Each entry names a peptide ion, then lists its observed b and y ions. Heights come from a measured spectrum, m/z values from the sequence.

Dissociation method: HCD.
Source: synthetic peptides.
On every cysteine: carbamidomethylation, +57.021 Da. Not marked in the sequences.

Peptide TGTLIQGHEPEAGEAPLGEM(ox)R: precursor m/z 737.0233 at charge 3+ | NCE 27
260.12 ... 8 b3
359.68 ... 59 y6++
373.21 ... 12 b4
395.20 ... 15 y7++
486.29 ... 6 b5
508.22 ... 20 y4
582.29 ... 10 b11++
617.81 ... 7 b12++
621.30 ... 8 y5
636.80 ... 12 y12++
710.84 ... 18 b14++
718.36 ... 100 y6
746.36 ... 11 b15++
789.39 ... 26 y7
798.36 ... 6 y15++
862.39 ... 14 y16++
918.93 ... 17 y17++
937.47 ... 12 b9
975.47 ... 22 y18++
1046.49 ... 8 y10
1163.57 ... 10 b11
1272.59 ... 6 y12
1491.71 ... 12 b15

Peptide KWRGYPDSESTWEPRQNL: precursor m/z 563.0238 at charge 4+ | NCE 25
132.10 ... 10 y1
246.14 ... 2 y2
314.18 ... 25 y5++
315.18 ... 1 b2
378.70 ... 1 y6++
452.23 ... 3 b7++
471.74 ... 5 y7++
495.74 ... 3 b8++
498.57 ... 6 b12+++
530.30 ... 2 y4
541.58 ... 3 b13+++
560.26 ... 14 b9++
603.78 ... 15 b10++
625.96 ... 2 b15+++
627.36 ... 100 y5
654.30 ... 65 b11++
668.65 ... 7 b16+++
691.37 ... 1 b5
706.66 ... 26 b17+++
707.66 ... 26 y17+++
747.34 ... 57 b12++
756.40 ... 16 y6
811.87 ... 19 b13++
903.45 ... 1 b7
942.48 ... 6 y7
1119.52 ... 2 b9
1307.60 ... 1 b11

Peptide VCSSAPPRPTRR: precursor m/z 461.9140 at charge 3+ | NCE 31
175.12 ... 27 y1
260.11 ... 12 b2
440.27 ... 14 y7++
475.79 ... 6 y8++
519.30 ... 22 y9++
562.82 ... 100 y10++
642.83 ... 53 y11++

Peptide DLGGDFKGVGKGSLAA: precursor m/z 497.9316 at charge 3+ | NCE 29
161.09 ... 4 y2
229.12 ... 15 b2
274.18 ... 1 y3
286.14 ... 2 b3
343.16 ... 1 b4
418.23 ... 1 y5
444.27 ... 3 y10++
458.19 ... 1 b5
517.80 ... 7 y11++
546.32 ... 1 y6
566.29 ... 1 b12++
575.32 ... 1 y12++
603.35 ... 6 y7
603.83 ... 5 y13++
605.26 ... 1 b6
632.34 ... 100 y14++
666.35 ... 1 b14++
688.88 ... 1 y15++
701.87 ... 1 b15++
702.41 ... 1 y8
759.44 ... 8 y9
790.37 ... 1 b8
887.53 ... 2 y10
889.44 ... 1 b9

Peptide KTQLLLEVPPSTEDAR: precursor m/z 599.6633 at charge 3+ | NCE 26
175.12 ... 1 y1
246.16 ... 11 y2
292.69 ... 1 b5++
349.23 ... 1 b6++
358.21 ... 1 b3
388.18 ... 5 y7++
413.76 ... 3 b7++
436.71 ... 100 y8++
471.29 ... 2 b4
486.24 ... 2 y9++
490.23 ... 1 y4
584.38 ... 4 b5
591.27 ... 2 y5
678.31 ... 4 y6
697.46 ... 5 b6
775.36 ... 25 y7
826.50 ... 24 b7
872.41 ... 29 y8
925.57 ... 36 b8
971.48 ... 1 y9

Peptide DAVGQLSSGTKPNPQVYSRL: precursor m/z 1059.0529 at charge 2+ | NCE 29
187.07 ... 9 b2
286.14 ... 16 b3
288.20 ... 3 y2
343.16 ... 7 b4
375.24 ... 8 y3
471.22 ... 14 b5
538.30 ... 24 y4
584.30 ... 11 b6
601.34 ... 1 y10++
637.37 ... 6 y5
671.34 ... 6 b7
723.89 ... 4 y13++
758.37 ... 3 b8
765.43 ... 3 y6
767.40 ... 11 y14++
815.39 ... 1 b9
823.95 ... 12 y15++
862.48 ... 28 y7
887.98 ... 5 y16++
916.49 ... 34 y17++
966.02 ... 18 y18++
976.52 ... 5 y8
993.51 ... 8 b19++
1001.54 ... 27 y19++
1044.53 ... 4 b11
1073.57 ... 100 y9
1141.58 ... 2 b12
1201.67 ... 15 y10
1255.63 ... 8 b13
1302.72 ... 8 y11
1359.74 ... 19 y12
1446.77 ... 19 y13
1480.74 ... 2 b15
1533.80 ... 31 y14
1579.81 ... 4 b16
1646.89 ... 11 y15
1831.97 ... 4 y17

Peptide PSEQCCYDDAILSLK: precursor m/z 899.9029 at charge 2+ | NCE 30
147.11 ... 73 y1
185.09 ... 29 b2
260.20 ... 50 y2
314.13 ... 25 b3
347.23 ... 100 y3
442.19 ... 56 b4
460.31 ... 53 y4
573.40 ... 20 y5
644.43 ... 29 y6
679.31 ... 24 y11++
874.49 ... 50 y8
1037.55 ... 52 y9
1197.58 ... 55 y10
1226.41 ... 36 b10
1357.61 ... 83 y11

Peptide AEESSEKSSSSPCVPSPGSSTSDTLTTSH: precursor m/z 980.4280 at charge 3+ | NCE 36
156.08 ... 100 y1
201.09 ... 81 b2
243.11 ... 75 y2
330.13 ... 21 b3
344.16 ... 43 y3
417.16 ... 20 b4
445.20 ... 80 y4
504.19 ... 12 b5
558.29 ... 21 y5
633.24 ... 32 b6
645.79 ... 100 y13++
659.34 ... 36 y6
761.33 ... 11 b7
774.36 ... 19 y7
848.36 ... 24 b8
861.39 ... 35 y8
867.39 ... 11 y17++
935.40 ... 12 b9
962.44 ... 22 y9
1049.47 ... 38 y10
1109.46 ... 42 b11
1136.51 ... 16 y11
1193.53 ... 16 y12
1290.58 ... 58 y13
1474.67 ... 43 y15

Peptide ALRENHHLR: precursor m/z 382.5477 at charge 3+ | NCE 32
175.12 ... 100 y1
185.13 ... 4 b2
213.13 ... 78 y3++
281.66 ... 19 y4++
288.20 ... 92 y2
338.69 ... 38 y5++
341.23 ... 4 b3
425.26 ... 98 y3
470.27 ... 14 b4
481.26 ... 7 y7++
537.80 ... 6 y8++
562.32 ... 5 y4
584.32 ... 51 b5
676.36 ... 14 y5
721.37 ... 30 b6